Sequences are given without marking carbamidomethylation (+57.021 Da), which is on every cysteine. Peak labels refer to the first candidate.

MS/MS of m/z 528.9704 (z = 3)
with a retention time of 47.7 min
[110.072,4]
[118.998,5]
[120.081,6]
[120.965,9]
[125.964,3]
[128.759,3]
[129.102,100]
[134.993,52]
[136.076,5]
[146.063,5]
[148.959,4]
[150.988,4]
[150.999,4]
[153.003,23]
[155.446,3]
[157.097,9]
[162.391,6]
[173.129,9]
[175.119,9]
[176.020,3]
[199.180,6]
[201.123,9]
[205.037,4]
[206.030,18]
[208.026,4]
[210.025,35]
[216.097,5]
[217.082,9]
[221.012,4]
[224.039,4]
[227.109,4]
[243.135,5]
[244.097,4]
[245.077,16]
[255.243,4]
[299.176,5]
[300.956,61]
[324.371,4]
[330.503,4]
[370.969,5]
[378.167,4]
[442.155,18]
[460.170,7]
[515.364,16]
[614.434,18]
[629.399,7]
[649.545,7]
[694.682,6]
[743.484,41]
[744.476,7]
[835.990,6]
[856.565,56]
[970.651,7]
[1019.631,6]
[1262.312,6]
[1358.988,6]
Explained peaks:
129.102: a2
856.565: y7
743.484: y6
614.434: y5
515.364: y4
175.119: y1
157.097: b2
460.170: int(DENT)
Possible sequences:
1) GVDENTIIEVLVKR [highly likely, 90%]
PTMs: none
Elemental formula: C69H121N19O23
Share of listed intensity explained: 37%
Source protein: Annexin (LOC106585707, A0A1S3PH49)
Location: 51-64
Observed mass: 1583.889 Da
Residues the ladder does not order: G1-V2, D3-I7, L11-K13

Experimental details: Material from Salmo salar was analysed. Sample details: material: skin mucus; time: 7 weeks of feeding. Proteins were subjected to digestion with trypsin. Mass spectrometer: Q Exactive. Fragmentation method: HCD.